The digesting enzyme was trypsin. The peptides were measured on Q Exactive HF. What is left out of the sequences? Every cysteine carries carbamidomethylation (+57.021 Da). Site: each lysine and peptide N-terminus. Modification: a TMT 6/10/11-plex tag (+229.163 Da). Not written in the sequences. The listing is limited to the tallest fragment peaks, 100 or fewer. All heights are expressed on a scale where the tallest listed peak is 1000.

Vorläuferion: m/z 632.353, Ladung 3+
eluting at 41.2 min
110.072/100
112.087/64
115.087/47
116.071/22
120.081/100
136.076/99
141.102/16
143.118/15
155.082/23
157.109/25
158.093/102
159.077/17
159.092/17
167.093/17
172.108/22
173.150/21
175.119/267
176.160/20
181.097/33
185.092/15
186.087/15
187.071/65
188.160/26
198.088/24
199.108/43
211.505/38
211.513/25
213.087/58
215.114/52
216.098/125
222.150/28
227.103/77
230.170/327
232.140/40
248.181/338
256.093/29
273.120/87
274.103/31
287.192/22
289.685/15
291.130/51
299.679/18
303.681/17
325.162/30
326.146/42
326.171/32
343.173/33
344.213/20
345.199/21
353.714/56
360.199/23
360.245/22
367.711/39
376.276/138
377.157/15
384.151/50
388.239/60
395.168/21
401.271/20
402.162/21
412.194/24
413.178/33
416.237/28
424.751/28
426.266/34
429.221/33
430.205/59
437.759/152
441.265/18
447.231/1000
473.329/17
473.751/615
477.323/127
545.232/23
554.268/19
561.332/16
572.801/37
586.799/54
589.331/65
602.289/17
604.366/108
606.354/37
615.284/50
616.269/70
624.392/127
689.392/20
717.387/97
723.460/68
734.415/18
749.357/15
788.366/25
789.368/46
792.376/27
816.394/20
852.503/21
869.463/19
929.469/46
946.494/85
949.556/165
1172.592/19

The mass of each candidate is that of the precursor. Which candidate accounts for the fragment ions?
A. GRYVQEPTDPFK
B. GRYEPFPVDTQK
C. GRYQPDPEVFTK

Final answer: C, GRYQPDPEVFTK.

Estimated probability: 0.99
Fragment matches: 112.09 (Imm-R-NH3), 120.08 (Imm-F), 136.08 (Imm-Y), 222.15 (b2++), 230.17 (whole tag), 287.19 (b1), 303.68 (b3++), 326.17 (PEV internal), 367.71 (b4++), 376.28 (y1), 416.24 (b5++), 426.27 (b2-NH3), 473.75 (b6++), 477.32 (y2), 586.80 (b8++), 589.33 (b3-NH3), 606.35 (b3), 624.39 (y3), 717.39 (b4-NH3), 723.46 (y4), 734.42 (b4), 852.50 (y5), 929.47 (b6-NH3), 946.49 (b6), 949.56 (y6), 1172.59 (b8)